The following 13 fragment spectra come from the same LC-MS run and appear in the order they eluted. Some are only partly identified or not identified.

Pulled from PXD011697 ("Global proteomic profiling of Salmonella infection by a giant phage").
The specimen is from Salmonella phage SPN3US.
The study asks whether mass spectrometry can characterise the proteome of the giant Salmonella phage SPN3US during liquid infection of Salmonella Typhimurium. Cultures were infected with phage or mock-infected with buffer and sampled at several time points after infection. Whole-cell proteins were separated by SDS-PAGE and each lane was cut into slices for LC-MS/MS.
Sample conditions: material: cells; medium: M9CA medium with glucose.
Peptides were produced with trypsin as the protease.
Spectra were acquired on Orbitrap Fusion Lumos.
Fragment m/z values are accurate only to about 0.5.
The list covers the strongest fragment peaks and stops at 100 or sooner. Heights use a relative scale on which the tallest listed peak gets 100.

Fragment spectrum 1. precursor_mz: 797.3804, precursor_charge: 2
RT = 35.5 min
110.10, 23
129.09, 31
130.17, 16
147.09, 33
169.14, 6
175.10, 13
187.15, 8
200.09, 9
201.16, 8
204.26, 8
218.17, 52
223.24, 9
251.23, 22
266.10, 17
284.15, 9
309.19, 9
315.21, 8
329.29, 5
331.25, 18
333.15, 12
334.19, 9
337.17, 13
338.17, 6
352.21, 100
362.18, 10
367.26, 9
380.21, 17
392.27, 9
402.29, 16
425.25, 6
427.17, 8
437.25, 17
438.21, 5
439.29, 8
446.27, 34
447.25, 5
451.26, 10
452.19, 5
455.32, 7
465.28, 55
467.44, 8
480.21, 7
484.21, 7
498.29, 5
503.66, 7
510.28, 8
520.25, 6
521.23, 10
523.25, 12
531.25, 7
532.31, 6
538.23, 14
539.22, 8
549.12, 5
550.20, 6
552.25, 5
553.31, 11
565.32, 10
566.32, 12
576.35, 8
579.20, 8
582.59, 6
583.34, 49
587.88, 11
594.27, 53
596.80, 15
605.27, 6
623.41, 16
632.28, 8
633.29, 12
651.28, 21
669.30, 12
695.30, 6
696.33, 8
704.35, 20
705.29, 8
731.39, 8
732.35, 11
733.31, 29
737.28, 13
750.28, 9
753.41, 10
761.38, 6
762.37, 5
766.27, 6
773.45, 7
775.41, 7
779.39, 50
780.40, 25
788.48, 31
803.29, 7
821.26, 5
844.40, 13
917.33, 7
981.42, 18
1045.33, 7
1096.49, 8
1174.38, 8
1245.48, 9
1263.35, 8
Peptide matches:
1) EGPAE[+14.0157]DHANQEAIAK (confidence 90%)
Intensity explained: 30%
Stretches of unproven order: E1-G2, A4-E5, N9-Q10
Fragment matches: y1 147.09, y2 218.17, y3 331.25, y4 402.29, y5 531.25, y7 773.45, y8 844.40, y9 981.42, y10 1096.49, y13^2 704.35, b2 187.15, b3 284.15, b5 498.29, b7 750.28, b8 821.26, b11^2 596.80, b12^2 632.28, y1-H2O 129.09, y2-H2O 200.09, b2-H2O 169.14, b3-H2O 266.10, b4-H2O 337.17, b5-H2O 480.21, b7-H2O 732.35, b8-H2O 803.29, b9-H2O 917.33, b12-H2O 1245.48, parent-H2O^2 788.48, imm. H 110.10

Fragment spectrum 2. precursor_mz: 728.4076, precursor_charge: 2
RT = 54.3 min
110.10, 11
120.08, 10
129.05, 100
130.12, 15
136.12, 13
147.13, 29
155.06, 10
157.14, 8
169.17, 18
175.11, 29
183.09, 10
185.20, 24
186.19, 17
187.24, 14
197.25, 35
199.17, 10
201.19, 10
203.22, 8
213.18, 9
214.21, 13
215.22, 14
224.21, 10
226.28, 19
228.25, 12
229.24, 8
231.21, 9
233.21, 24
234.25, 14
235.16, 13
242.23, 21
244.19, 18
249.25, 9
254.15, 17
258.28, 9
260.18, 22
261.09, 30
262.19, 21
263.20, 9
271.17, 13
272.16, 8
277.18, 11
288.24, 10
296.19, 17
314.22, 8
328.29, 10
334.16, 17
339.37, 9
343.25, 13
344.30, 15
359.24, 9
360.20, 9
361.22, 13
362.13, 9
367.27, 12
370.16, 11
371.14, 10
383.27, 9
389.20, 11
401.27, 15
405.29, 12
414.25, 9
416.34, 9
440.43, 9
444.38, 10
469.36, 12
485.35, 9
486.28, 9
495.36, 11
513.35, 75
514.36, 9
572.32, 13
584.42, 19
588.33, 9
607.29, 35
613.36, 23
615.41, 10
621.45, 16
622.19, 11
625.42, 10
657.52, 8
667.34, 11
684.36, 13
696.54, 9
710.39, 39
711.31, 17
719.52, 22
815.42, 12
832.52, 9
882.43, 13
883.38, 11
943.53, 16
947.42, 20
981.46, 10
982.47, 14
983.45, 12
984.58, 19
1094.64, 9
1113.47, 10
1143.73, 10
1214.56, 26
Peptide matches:
1) KITQ[+0.9840]GDDLAPGVLK (confidence 98%)
Intensity explained: 27%
Stretches of unproven order: K1-I2, G5-L8
Fragment matches: y1 147.13, y2 260.18, y3 359.24, y4 416.34, y5 513.35, y6 584.42, y10 984.58, y12 1214.56, b2 242.23, b3 343.25, b9 943.53, y1-H2O 129.05, y5-H2O 495.36, b2-H2O 224.21, a2 214.21, parent-H2O^2 719.52, y5 isotope 514.36

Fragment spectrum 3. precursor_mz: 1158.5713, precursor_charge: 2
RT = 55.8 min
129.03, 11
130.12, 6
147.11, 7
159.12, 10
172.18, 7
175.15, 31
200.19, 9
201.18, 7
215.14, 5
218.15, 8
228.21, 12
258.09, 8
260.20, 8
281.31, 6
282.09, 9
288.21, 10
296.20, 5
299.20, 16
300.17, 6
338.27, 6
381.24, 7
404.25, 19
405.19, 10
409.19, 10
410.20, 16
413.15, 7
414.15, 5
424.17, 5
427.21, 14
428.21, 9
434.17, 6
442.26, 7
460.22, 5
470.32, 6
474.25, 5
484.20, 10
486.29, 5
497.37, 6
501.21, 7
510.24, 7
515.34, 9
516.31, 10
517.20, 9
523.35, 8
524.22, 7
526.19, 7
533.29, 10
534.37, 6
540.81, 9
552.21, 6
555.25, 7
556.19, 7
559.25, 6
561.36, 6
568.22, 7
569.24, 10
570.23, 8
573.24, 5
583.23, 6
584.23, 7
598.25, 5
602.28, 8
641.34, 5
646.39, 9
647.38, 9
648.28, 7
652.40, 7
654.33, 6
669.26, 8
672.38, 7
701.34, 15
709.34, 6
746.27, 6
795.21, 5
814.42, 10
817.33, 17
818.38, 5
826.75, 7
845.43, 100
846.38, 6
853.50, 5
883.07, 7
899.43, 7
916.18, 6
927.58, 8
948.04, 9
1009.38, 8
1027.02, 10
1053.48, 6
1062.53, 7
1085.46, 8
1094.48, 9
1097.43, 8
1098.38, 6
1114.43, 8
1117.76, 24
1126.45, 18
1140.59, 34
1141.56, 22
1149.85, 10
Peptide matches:
1) QAVQIEQHYGRPM[+15.9949]DIEWAK with an M+1 precursor (confidence 98%)
Intensity explained: 23%
Stretches of unproven order: Q1-V3, I5-E6, Q7-Y9, G10-D14
Fragment matches: y1 147.11, y2 218.15, y3 404.25, y4 533.29, y5 646.39, b3 299.20, b4 427.21, b6 669.26, b9 1097.43, y1-H2O 129.03, y4-H2O 515.34, y4-NH3 516.31, b3-H2O 281.31, b3-NH3 282.09, b4-H2O 409.19, b4-NH3 410.20, b5-NH3 523.35, b6-NH3 652.40, a2 172.18, a6 641.34, b2 or y2-H2O 200.19, imm. W 159.12, b9 isotope 1098.38

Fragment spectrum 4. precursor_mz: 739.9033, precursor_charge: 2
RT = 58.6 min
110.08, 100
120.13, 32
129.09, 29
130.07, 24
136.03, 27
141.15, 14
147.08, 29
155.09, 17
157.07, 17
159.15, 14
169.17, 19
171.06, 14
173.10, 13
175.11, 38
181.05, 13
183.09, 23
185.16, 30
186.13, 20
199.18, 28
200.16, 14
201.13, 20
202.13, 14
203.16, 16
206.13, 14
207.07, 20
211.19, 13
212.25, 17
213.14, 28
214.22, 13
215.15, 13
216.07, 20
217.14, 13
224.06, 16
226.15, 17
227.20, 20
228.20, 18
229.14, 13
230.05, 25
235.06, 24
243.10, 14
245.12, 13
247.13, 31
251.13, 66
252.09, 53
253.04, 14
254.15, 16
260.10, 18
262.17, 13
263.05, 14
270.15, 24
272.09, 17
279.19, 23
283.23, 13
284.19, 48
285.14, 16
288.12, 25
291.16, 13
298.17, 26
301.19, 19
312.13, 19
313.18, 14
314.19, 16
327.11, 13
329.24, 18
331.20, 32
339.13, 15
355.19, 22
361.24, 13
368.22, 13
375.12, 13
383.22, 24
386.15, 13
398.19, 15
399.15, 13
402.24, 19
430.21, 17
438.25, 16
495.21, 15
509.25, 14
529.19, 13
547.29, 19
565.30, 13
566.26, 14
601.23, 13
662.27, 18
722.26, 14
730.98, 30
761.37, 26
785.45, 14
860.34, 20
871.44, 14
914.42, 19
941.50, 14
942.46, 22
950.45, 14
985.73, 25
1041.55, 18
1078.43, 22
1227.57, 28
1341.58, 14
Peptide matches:
1) HNGEVAMPQLLLR with an M+1 precursor (confidence 40%)
2) RPGTSRYTTQRR (confidence 5%)
3) HNGEVAMPQ[+0.9840]LLLR (confidence 5%)
Fragment matches under the best match: y1 175.11, y2 288.12, y8 941.50, b4 438.25, y1-H2O 157.07, y2-H2O 270.15, y3-H2O 383.22, b2-NH3 235.06, b3-H2O 291.16, b7-NH3 722.26, a2 224.06, a5 509.25

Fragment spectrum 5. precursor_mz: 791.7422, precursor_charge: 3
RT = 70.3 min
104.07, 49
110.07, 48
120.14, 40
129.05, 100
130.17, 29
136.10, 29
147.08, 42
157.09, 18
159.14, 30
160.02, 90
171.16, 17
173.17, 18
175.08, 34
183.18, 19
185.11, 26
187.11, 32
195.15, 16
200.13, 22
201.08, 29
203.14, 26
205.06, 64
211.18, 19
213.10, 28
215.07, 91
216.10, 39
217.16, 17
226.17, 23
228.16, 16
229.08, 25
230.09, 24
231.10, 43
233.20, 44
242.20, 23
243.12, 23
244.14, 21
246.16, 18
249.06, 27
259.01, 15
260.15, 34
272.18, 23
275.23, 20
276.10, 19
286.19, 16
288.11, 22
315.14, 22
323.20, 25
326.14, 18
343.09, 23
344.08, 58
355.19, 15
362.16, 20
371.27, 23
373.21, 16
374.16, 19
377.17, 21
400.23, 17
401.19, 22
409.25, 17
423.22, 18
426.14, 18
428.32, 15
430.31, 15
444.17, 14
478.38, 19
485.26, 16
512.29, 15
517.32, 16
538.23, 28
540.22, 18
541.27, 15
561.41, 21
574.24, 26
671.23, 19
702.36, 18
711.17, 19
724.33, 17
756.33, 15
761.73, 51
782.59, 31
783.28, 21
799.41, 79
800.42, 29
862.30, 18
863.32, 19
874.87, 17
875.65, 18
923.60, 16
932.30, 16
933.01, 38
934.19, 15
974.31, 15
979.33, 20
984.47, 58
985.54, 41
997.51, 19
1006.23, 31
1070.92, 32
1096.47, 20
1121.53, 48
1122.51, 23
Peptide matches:
1) MTEFDNLTWLHGKPQGSGLLK with an M+1 precursor (confidence 98%)
Intensity explained: 42%
Stretches of unproven order: M1-T2, F4-D5, N6-L7, T8-L10, G12-K13
Fragment matches: y1 147.08, y2 260.15, y3 373.21, y3^2 187.11, y4 430.31, y5 517.32, y6 574.24, y7 702.36, y8 799.41, y8^2 400.23, y10 984.47, y11^2 561.41, y14^2 761.73, y16^2 874.87, y18^2 1006.23, y19^2 1070.92, b3 362.16, y1-H2O 129.05, y2-NH3 243.12, y3-H2O 355.19, b2-H2O 215.07, b3-H2O 344.08, a2 205.06, y11 or y20^2 1121.53, imm. M 104.07, imm. H 110.07, imm. F 120.14, imm. W 159.14, y8 isotope 800.42, y10 isotope 985.54

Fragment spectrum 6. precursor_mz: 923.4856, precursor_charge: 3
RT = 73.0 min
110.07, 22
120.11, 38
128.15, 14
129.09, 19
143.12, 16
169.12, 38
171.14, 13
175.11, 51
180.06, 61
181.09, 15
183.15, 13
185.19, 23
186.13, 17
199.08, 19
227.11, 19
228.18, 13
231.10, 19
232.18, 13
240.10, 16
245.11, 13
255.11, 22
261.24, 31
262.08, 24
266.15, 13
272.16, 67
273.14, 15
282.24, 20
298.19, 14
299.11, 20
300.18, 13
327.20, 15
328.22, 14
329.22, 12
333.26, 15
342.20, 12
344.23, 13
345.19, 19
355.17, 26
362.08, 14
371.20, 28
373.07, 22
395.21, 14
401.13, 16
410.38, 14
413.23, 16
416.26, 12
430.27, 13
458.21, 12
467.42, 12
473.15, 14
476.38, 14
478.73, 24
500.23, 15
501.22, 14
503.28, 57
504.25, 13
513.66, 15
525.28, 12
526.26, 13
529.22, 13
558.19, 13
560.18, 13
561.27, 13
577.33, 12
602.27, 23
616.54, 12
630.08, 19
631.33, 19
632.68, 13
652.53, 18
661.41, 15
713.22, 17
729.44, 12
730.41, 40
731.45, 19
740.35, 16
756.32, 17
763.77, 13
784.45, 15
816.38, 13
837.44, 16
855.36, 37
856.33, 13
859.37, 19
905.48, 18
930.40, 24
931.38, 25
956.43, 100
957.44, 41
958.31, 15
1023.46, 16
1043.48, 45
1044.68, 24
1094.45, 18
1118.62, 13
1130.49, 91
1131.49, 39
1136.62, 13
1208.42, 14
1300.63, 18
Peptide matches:
1) [+42.0106]-LKEYHAAPALQGFGISSPEQVSAAVR (confidence 80%)
Fragment matches: y1 175.11, y3 345.19, y4 416.26, y5 503.28, y6 602.27, y7 730.41, y8 859.37, y9 956.43, y9^2 478.73, y10 1043.48, y11 1130.49, y13 1300.63, b3 413.23, b5 713.22, b7 855.36, b9 1023.46, b10 1136.62, b12^2 661.41, y3-H2O 327.20, b2-H2O 266.15, b3-H2O 395.21, b4-H2O 558.19, a6 or b21^3 756.32, imm. H 110.07, imm. F 120.11, y5 isotope 504.25, y7 isotope 731.45, b7 isotope 856.33, y10 isotope 1044.68, y11 isotope 1131.49

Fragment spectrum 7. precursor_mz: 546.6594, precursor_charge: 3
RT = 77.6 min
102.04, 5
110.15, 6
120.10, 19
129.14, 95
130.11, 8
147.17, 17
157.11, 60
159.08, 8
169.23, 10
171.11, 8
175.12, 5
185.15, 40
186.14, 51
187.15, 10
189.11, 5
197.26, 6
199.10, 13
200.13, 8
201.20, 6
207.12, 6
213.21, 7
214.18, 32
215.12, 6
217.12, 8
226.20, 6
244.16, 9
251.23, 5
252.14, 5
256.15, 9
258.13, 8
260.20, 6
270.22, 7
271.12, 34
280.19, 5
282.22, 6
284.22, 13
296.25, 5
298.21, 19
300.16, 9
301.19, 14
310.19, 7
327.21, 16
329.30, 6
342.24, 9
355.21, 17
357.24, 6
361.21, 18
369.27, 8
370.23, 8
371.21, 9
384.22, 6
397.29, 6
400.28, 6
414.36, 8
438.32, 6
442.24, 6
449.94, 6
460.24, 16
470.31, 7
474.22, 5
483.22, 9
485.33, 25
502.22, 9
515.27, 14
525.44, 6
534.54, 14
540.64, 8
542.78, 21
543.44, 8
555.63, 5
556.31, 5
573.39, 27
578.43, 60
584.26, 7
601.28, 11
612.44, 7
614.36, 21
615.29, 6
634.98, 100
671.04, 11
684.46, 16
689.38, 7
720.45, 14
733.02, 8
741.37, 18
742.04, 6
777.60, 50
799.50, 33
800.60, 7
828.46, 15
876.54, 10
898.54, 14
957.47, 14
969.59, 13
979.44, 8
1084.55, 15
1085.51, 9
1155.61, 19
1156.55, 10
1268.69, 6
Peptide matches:
1) GVNVLADAVK[+57.0215]VTLGPK (confidence 75%)
Fragment matches: y1 147.17, y2 244.16, y3 301.19, y4 414.36, y5 515.27, y5^2 258.13, y6 614.36, y7 799.50, y7^2 400.28, y8 898.54, y8^2 449.94, y9 969.59, y9^2 485.33, y10 1084.55, y10^2 542.78, y11 1155.61, y11^2 578.43, y12 1268.69, y12^2 634.98, y13^2 684.46, y14^2 741.37, b2 157.11, b3 271.12, b4 370.23, b5 483.22, y2-H2O 226.20, y4-NH3 397.29, a4 342.24, a2 or y1-H2O 129.14, parent-H2O^3 540.64, y6 isotope 615.29, y7 isotope 800.60, y10 isotope 1085.51, y11 isotope 1156.55

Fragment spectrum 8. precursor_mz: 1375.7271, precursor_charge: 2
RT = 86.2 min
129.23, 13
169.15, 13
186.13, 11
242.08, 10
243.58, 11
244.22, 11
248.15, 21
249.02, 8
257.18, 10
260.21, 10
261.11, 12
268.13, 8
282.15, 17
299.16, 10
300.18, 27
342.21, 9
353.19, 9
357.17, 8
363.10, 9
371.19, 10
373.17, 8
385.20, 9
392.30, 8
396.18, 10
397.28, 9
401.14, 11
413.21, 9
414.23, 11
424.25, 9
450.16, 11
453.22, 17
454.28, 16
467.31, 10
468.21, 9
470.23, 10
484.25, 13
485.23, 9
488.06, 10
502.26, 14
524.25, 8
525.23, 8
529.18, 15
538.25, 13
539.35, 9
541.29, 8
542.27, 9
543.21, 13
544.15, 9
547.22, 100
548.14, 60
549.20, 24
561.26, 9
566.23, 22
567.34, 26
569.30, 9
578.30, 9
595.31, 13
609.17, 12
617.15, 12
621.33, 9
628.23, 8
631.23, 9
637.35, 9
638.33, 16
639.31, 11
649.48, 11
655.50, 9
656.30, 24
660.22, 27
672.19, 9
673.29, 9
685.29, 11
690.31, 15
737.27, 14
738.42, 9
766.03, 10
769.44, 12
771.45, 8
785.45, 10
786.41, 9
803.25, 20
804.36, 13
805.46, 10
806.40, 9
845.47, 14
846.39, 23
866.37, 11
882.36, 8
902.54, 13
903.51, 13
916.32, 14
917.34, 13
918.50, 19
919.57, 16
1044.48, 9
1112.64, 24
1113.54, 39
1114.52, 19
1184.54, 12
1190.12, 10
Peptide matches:
1) FAGDLGQ[+0.9840]LVAAQNPALAPVAGQIPSDTK (confidence 85%)
Intensity explained: 24%
Stretches of unproven order: F1-G6, Q12-A17, P18-V19, G21-Q22, D26-K28
Fragment matches: y3 363.10, y4 450.16, y5 547.22, y6 660.22, y8 845.47, y9 916.32, y11 1112.64, b6 561.26, b7 690.31, b8 803.25, b9 902.54, b11 1044.48, b4-H2O 373.17, b6-H2O 543.21, b7-H2O 672.19, b8-H2O 785.45, y2 or a3 248.15, b8 isotope 804.36

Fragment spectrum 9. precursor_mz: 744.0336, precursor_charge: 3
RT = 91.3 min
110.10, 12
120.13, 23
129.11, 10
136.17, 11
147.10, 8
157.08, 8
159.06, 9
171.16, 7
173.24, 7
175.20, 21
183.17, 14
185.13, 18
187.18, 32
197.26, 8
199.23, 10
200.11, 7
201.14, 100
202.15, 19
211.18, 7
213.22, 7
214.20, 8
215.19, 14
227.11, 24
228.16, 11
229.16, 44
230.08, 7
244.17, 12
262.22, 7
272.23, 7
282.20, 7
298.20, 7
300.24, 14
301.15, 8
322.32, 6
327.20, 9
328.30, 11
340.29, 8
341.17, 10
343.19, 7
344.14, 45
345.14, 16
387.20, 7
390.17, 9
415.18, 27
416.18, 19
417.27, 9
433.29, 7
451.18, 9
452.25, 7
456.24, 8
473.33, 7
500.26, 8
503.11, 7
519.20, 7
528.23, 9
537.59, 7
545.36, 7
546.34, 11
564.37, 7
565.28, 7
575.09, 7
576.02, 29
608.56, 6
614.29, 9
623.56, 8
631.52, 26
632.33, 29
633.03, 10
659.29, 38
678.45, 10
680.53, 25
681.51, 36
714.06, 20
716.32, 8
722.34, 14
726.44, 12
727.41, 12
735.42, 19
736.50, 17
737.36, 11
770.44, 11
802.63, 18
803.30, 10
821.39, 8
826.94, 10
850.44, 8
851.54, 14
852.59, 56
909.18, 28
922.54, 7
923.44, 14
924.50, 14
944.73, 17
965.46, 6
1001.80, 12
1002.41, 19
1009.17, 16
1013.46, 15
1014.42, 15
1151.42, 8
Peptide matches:
1) DLDAIVNEPLHYDW[+3.9949]EQLR (confidence 90%)
Intensity explained: 30%
Stretches of unproven order: D1-L2, N7-P9, E15-L17
Fragment matches: y1 175.20, y4 545.36, y5 735.42, y6 850.44, y7 1013.46, y8^2 576.02, y9^2 632.33, y12^2 802.63, y16^2 1001.80, b2 229.16, b3 344.14, b4 415.18, b5 528.23, y1-H2O 157.08, b2-H2O 211.18, a2 201.14, a4 387.20, a5 500.26, imm. H 110.10, imm. Y 136.17

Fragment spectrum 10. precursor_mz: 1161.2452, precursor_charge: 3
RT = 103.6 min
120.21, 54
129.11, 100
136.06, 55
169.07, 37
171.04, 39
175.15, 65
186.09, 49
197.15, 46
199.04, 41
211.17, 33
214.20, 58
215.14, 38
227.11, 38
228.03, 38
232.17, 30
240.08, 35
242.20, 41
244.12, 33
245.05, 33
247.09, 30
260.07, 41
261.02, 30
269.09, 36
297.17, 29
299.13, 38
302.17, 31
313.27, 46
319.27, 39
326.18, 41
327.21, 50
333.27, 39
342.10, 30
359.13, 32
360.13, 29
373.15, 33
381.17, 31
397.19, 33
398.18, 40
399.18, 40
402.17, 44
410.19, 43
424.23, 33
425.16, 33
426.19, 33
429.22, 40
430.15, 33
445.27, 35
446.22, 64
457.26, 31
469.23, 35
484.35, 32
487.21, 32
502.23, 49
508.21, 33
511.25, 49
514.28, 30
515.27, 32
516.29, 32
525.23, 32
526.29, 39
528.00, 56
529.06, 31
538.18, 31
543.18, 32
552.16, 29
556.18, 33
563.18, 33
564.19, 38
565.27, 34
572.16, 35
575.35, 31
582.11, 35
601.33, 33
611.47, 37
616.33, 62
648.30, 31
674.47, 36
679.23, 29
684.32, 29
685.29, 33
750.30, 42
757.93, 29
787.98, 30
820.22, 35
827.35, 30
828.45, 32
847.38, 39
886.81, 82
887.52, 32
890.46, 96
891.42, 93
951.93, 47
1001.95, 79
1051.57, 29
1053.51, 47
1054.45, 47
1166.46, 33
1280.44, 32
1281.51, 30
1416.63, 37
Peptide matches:
1) GQDDAIMEQHHIAPIDMVVVNLYPFAETVAR with an M+2 precursor (confidence 95%)
Intensity explained: 18%
Stretches of unproven order: G1-Q2, D3-A5, I6-H10, H11-M17, V19-N21, P24-A26, T28-A30
Fragment matches: y1 175.15, y4 446.22, y5 575.35, y8 890.46, y9 1053.51, y10 1166.46, b2 186.09, b5 487.21, b10^2 563.18, b17^2 951.93, b18^2 1001.95, y3-H2O 327.21, imm. F 120.21, imm. Y 136.06

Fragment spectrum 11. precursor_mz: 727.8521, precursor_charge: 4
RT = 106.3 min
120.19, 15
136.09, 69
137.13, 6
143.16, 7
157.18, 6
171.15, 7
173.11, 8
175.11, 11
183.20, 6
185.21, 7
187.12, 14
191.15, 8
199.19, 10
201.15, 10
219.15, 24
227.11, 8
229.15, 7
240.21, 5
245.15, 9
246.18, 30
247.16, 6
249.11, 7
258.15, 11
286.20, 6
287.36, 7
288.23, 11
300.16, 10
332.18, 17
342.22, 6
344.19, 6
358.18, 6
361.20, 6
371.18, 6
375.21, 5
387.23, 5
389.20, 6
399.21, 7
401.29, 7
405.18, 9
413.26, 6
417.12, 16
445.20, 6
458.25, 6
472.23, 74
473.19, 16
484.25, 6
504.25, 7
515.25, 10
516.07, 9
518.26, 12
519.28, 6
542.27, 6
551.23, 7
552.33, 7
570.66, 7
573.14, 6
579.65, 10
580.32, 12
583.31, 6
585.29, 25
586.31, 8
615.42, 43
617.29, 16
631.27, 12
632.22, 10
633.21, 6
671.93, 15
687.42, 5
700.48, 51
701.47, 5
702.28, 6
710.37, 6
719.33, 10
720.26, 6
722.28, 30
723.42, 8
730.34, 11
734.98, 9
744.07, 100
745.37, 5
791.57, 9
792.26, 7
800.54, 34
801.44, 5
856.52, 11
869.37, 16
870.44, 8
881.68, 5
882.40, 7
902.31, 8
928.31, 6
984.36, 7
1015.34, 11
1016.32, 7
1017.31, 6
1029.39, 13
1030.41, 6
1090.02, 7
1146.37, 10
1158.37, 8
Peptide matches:
1) FAIIDAVN[+0.9840]GDEYLSGLAEC[+57.0215]FHLPEAR (confidence 90%)
Intensity explained: 58%
Stretches of unproven order: F1-A2, D5-A6, N8-E11, A17-E18
Fragment matches: y1 175.11, y2 246.18, y3 375.21, y4 472.23, y5 585.29, y6 722.28, y7 869.37, y8 1029.39, y8^2 515.25, y10^2 615.42, y11^2 671.93, y12^2 700.48, y13^2 744.07, y14^2 800.54, y19^2 1090.02, b2 219.15, b3 332.18, b4 445.20, b6 631.27, b7 730.34, b11 1146.37, y3-NH3 358.18, y13-H2O^2 734.98, y14-H2O^2 791.57, b2-H2O 201.15, b5-H2O 542.27, a2 191.15, imm. Y 136.09, y4 isotope 473.19, y5 isotope 586.31, y6 isotope 723.42, y7 isotope 870.44, y8 isotope 1030.41

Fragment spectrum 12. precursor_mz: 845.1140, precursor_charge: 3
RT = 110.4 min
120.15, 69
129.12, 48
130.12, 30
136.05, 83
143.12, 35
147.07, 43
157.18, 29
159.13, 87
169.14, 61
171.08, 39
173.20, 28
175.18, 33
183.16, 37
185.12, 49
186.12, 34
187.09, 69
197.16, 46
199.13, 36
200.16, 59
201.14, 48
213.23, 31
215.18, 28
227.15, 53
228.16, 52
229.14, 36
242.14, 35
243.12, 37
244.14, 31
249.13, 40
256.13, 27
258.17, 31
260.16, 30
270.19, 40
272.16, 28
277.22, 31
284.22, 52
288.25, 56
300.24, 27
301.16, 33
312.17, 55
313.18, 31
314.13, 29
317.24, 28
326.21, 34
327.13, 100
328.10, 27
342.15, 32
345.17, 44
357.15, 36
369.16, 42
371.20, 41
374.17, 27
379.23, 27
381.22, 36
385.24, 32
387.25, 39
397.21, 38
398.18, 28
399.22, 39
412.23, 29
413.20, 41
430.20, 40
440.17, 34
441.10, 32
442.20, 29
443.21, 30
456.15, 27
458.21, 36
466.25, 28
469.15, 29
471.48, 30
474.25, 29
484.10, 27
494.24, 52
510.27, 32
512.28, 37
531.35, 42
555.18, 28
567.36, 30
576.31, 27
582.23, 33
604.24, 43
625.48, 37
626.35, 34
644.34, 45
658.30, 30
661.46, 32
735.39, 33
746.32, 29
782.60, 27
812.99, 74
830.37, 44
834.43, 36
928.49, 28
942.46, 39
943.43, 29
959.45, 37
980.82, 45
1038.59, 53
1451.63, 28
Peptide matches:
1) DATGIDPVSLIAFDK[+57.0215]VVMTADAVK (confidence 70%)
Fragment matches: y1 147.07, y3 317.24, y6 604.24, y7 735.39, y8 834.43, y13 1451.63, y19^2 1038.59, b2 187.09, b3 288.25, b4 345.17, b4^2 173.20, b5 458.21, y1-H2O 129.12, y3-NH3 300.24, b6-H2O 555.18, a2 159.13, a3 260.16, imm. F 120.15

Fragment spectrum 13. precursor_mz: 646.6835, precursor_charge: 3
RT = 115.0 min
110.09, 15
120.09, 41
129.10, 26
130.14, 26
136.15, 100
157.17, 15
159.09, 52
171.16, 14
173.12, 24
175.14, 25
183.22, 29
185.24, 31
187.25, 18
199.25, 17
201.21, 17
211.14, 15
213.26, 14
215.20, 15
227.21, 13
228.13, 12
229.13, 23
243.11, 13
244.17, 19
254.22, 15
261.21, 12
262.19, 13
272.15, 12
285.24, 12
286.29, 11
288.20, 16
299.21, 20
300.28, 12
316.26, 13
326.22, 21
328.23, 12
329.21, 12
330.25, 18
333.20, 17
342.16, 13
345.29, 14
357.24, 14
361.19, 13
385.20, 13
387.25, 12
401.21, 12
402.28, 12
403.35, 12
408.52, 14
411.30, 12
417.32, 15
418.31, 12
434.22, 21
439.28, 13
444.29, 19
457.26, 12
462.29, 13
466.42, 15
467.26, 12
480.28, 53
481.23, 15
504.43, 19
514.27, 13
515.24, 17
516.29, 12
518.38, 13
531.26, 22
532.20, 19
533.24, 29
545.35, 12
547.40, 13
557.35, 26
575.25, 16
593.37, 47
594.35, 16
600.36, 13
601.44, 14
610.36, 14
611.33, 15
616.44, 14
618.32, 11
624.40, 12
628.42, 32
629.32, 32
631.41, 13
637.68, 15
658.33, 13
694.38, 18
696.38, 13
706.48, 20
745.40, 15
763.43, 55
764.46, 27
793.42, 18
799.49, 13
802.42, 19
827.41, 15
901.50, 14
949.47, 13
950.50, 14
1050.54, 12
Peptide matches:
1) SPSLFVNAATWGLLFTGR with an M+1 precursor (confidence 99%)
Intensity explained: 30%
Stretches of unproven order: S1-P2, F5-V6, T16-G17
Fragment matches: y1 175.14, y3 333.20, y4 480.28, y5 593.37, y6 706.48, y7 763.43, y8 949.47, y9 1050.54, b2 185.24, b3 272.15, b4 385.20, b6 631.41, b7 745.40, b9^2 444.29, b12^2 616.44, y4-H2O 462.29, b5-H2O 514.27, a3 244.17, y1-H2O or a2 157.17, imm. F 120.09, imm. W 159.09, y4 isotope 481.23, y5 isotope 594.35, y7 isotope 764.46